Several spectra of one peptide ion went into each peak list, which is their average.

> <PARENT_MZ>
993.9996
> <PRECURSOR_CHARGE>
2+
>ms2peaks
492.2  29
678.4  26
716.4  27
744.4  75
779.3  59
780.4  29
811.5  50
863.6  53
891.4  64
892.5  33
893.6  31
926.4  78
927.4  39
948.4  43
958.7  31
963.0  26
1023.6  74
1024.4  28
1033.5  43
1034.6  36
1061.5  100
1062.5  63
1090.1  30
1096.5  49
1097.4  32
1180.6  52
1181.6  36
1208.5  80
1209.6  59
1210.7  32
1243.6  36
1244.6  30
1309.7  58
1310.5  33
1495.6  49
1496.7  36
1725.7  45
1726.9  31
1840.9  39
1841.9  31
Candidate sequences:
#1 RIQQAFFGLFTGETEDK: high, 99%
Chemical formula: C90H135N23O28 | Theoretical neutral mass: 1985.9847 Da | Intensity explained: 69% | Cleavages seen: 9 of 16 | Stretches of unproven order: R1-F6, G12-E13, T14-E15
Ion assignments: 492.2 (y4) | 678.4 (y6) | 779.3 (y7) | 926.4 (y8) | 1096.5 (y10) | 1243.6 (y11) | 744.4 (b6) | 891.4 (b7) | 948.4 (b8) | 1061.5 (b9) | 1208.5 (b10) | 1309.7 (b11) | 1495.6 (b13) | 1725.7 (b15) | 1840.9 (b16) | 716.4 (a6) | 780.4 (y7 13C) | 892.5 (b7 13C) | 927.4 (y8 13C) | 1062.5 (b9 13C) | 1097.4 (y10 13C) | 1209.6 (b10 13C) | 1244.6 (y11 13C) | 1310.5 (b11 13C) | 1496.7 (b13 13C) | 1841.9 (b16 13C)

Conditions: Taxonomy: Escherichia coli. The data were collected using CID fragmentation. Fragments were measured at unit resolution, so match them within 0.5 m/z.